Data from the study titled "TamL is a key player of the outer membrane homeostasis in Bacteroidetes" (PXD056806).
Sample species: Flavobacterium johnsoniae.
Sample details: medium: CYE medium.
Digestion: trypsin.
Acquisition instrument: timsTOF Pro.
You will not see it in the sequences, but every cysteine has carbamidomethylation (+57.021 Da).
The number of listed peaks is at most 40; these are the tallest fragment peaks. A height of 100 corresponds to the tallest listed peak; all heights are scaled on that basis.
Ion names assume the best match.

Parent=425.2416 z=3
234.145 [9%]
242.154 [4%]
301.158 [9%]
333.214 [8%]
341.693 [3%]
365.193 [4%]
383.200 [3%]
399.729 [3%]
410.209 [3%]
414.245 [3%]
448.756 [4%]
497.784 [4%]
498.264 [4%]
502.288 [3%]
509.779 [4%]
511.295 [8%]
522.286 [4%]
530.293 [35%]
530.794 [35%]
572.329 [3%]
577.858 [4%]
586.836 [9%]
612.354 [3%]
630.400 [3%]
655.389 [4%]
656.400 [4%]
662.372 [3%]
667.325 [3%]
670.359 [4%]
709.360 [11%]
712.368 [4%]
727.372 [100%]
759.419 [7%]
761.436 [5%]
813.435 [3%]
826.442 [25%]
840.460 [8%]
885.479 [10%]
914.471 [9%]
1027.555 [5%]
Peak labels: 234.145 [y2], 333.214 [y3], 662.372 [y6], 759.419 [y7], 530.293 [y10^2], 586.836 [y11^2], 498.264 [b5-NH3], 414.245 [internal IGSR], 530.794 [y10^2 isotope]
Proposed peptide: TIGSRPLTDVSK
Estimated confidence: 99%
Precursor error: -0.6 ppm
Bonds covered: 6 of 11
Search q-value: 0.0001
Precursor neutral mass: 1272.703 Da
Order taken from the database: G3-R5, L7-D9, S11-K12